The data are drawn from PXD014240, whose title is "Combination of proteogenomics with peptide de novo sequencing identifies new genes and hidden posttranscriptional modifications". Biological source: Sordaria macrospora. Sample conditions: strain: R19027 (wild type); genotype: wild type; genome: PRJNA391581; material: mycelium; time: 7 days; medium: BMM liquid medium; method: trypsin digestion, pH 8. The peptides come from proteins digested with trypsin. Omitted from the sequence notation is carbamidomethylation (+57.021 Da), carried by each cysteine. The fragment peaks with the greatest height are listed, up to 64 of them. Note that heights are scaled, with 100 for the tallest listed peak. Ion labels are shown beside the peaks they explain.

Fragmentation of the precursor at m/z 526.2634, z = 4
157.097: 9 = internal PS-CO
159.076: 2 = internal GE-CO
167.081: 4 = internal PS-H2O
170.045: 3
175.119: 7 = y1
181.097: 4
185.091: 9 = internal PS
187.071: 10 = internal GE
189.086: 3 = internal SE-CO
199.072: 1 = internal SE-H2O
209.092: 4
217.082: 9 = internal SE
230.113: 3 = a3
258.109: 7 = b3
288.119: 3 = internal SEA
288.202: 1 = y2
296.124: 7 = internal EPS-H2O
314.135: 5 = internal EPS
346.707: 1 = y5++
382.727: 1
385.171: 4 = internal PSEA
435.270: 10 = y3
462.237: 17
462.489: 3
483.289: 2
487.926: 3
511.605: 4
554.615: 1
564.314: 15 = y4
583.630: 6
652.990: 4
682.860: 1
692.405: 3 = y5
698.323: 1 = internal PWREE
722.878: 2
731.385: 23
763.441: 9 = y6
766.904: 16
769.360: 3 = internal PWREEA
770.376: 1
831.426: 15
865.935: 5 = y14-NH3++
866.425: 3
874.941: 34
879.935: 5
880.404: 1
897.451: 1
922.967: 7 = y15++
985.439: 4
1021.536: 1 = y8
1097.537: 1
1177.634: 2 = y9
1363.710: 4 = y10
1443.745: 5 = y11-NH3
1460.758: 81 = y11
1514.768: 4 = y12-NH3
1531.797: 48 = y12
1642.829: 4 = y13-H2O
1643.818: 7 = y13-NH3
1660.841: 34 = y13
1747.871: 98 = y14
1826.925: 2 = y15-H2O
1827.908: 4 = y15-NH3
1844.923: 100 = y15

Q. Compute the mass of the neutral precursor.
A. 2101.024 Da. Working: subtract the proton mass 1.00728 from the m/z, then multiply by 4.

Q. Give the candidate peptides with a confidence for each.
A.
1. AGEPSEAPWREEAKEFLR (99%)

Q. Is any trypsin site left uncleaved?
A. No cut occurred after R10 and K14, so the count is 2.

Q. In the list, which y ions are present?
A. y1, y2, y3, y4, y5, y6, y8, y9, y10, y11, y12, y13, y14 and y15.

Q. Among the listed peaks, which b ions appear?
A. b3.